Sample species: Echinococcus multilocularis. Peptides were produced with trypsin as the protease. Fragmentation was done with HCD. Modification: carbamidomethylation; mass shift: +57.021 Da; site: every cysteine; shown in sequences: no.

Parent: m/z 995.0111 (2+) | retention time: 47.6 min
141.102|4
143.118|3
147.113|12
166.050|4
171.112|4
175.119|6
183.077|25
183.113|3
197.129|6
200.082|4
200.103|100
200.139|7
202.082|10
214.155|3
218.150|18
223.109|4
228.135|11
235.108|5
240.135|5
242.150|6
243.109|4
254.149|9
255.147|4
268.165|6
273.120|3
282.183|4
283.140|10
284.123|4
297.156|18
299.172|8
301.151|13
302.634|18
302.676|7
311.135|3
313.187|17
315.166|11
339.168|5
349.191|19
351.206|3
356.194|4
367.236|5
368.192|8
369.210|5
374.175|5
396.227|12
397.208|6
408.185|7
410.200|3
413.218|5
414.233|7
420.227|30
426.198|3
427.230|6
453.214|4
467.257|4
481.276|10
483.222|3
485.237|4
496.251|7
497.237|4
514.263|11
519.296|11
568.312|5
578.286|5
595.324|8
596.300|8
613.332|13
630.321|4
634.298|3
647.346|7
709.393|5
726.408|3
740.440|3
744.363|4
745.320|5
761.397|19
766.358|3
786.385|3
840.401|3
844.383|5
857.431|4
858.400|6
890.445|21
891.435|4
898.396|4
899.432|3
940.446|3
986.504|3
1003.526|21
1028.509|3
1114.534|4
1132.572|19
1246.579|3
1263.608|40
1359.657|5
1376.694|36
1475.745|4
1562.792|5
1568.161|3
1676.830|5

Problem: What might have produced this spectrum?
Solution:
1. AQINSVIMELENQVAMAK (confidence 99%)

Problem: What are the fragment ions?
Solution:
147.113: y1
218.150: y2
349.191: y3
420.227: y4
519.296: y5
761.397: y7
890.445: y8
1003.526: y9
1132.572: y10
1263.608: y11
1376.694: y12
1562.792: y14
1676.830: y15
200.103: b2
313.187: b3
427.230: b4
514.263: b5
613.332: b6
726.408: b7
986.504: b9
200.139: y2-H2O
744.363: y7-NH3
1246.579: y11-NH3
1359.657: y12-NH3
183.077: b2-NH3
410.200: b4-NH3
496.251: b5-H2O
497.237: b5-NH3
595.324: b6-H2O
596.300: b6-NH3
709.393: b7-NH3
143.118: int(VA-CO)
171.112: int(VA)
202.082: int(NS)
214.155: int(QI-CO)
228.135: int(IN)
242.150: int(QI)
243.109: int(NQ)
283.140: int(NSV-H2O)
297.156: int(INS-H2O)
299.172: int(QVA)
301.151: int(NSV)
315.166: int(INS)
356.194: int(QIN)
374.175: int(IME)
413.218: int(NQVA)
414.233: int(INSV)
485.237: int(LENQ)

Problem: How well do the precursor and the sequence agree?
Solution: We calculate m/z 995.0108, so the error is +0.3 ppm.

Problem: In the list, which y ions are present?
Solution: y1, y2, y3, y4, y5, y7, y8, y9, y10, y11, y12, y14 and y15.